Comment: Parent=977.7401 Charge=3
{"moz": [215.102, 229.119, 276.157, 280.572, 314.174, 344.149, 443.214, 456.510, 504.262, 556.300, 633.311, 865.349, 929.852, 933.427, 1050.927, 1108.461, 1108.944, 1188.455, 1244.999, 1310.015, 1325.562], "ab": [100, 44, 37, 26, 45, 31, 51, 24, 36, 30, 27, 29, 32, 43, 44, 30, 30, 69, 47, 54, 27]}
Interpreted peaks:
276.157 y2 +EK
504.262 y4 +VE
633.311 y5 +E
933.427 y8 +AND
865.349 y15^2
929.852 y16^2 +E
1050.927 y18^2 +IE
1108.461 y19^2 +D
1188.455 y20^2 +C[+57.0215]
1244.999 y21^2 +L
215.102 b2 +VD
314.174 b3 +V
443.214 b4 +E
556.300 b5 +L
229.119 internal-VE
344.149 internal-DVE
ID: VDVELC[+57.0215]DIEEGDDHNEEANDEVEEK (confidence 99%)
Modifications: carbamidomethylation on C6
Molecular formula: C117H179N31O55S
Calculated mass: 2930.1884 Da
Explained intensity: 81%
Backbone bonds with an ion: 12 of 24
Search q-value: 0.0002

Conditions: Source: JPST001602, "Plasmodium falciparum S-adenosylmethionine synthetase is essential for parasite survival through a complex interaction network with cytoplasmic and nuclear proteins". Conditions of this sample: organism: Plasmodium falciparum; strain: NF54; extract: streptavidin pull-down of biotinylated proteins; method: nanoLC-MS/MS Orbitrap Exploris 480 DDA positive mode. Proteolytic enzyme: trypsin. For these spectra the fragmentation method was HCD.